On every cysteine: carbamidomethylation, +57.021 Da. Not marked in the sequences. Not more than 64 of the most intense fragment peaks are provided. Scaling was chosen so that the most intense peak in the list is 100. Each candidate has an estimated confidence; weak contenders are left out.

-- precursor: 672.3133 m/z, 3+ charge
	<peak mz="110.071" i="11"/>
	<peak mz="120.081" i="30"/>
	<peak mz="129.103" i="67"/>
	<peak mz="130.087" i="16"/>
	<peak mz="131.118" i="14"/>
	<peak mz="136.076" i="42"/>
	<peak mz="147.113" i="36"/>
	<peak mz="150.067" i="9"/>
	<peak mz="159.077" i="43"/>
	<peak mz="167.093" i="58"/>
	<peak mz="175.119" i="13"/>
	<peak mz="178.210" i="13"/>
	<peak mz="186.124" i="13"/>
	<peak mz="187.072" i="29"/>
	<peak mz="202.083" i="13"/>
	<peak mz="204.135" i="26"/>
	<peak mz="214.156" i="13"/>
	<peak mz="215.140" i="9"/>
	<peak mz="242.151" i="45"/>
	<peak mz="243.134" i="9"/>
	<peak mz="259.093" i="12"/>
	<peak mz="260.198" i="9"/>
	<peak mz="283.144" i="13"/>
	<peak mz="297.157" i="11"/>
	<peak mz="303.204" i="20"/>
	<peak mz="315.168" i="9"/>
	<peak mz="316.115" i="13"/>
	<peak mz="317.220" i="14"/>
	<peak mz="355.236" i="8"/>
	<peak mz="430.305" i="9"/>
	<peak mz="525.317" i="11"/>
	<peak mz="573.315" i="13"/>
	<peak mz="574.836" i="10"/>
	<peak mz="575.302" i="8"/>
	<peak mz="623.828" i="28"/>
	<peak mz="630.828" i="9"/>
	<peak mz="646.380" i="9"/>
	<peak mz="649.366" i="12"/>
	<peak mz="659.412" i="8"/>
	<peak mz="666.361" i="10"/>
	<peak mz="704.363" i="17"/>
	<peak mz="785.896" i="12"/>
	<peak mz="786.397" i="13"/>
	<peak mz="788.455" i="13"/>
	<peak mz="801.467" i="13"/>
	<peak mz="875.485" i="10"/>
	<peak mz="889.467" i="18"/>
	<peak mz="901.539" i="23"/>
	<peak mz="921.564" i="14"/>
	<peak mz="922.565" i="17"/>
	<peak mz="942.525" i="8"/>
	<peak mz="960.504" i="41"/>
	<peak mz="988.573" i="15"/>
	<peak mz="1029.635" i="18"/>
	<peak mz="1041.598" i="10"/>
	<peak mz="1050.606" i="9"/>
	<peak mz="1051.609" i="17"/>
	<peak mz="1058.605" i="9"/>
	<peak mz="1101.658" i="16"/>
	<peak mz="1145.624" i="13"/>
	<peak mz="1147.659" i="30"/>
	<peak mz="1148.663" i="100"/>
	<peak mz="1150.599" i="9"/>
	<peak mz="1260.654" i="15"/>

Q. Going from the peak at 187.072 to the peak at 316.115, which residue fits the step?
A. The gap amounts to 129.043; the matching residue is glutamate (E) at residue mass 129.043.

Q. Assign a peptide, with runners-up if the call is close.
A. {"N(deam)AEEYFDGKANESELGIK": 0.99}

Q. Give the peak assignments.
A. 120.081 [immonium F] | 129.103 [y_1-H2O] | 130.087 [y_1-NH3] | 136.076 [immonium Y] | 147.113 [y_1] | 159.077 [a_2] | 187.072 [b_2] | 260.198 [y_2] | 316.115 [b_3] | 317.220 [y_3] | 430.305 [y_4] | 573.315 [y_11++] | 630.828 [y_12++] | 646.380 [y_6] | 704.363 [y_13++] | 785.896 [y_14++] | 786.397 [y_14++ iso1] | 889.467 [y_8] | 960.504 [y_9] | 1145.624 [y_11] | 1260.654 [y_12]

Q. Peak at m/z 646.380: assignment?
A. The ion observed at m/z 646.380 is y_6. It represents the last 6 residues (SELGIK), charge 1+.

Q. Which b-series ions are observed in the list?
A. b2 and b3.

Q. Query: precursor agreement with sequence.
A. Computed m/z 672.3129, giving +0.7 ppm error.

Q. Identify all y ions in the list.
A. y1, y2, y3, y4, y6, y8, y9, y11, y12, y13 and y14.